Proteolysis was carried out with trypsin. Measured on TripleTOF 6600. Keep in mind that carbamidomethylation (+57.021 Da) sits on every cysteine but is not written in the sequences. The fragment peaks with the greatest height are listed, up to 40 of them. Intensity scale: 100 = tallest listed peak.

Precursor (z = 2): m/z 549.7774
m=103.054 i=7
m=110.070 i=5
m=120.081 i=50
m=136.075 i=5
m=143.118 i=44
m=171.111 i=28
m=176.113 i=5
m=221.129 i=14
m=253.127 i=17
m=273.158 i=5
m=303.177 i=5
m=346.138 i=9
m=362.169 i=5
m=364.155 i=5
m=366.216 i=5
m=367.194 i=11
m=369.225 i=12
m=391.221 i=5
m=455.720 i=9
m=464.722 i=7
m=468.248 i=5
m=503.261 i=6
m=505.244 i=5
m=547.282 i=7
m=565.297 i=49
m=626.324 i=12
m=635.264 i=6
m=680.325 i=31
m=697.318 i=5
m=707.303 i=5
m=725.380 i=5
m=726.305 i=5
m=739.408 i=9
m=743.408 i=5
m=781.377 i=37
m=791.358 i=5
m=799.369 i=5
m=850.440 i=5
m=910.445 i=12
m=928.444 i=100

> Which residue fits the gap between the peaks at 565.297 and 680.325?
Observed difference: 115.028. Matching residue: aspartate (D). Residue mass: 115.027.

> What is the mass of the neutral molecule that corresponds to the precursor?
That works out to 1097.540 Da: (m/z − 1.00728) × 2.

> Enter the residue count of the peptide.
Its length is 10 residues.

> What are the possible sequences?
AVFTDPTYGK [confident, 99%]

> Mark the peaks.
y3 +YGK 367.194; y4 +T 468.248; y5 +P 565.297; y6 +D 680.325; y7 +T 781.377; y8 +F 928.444; y8^2 464.722; b2 +AV 171.111; y5-H2O 547.282; y8-H2O 910.445; y8-H2O^2 455.720; y9-H2O^2 505.244; a2 143.118; PTY internal 362.169; immonium F 120.081; immonium Y 136.075

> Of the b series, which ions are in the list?
b2.

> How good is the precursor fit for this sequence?
theoretical_mz=549.7769; error=+0.8 ppm.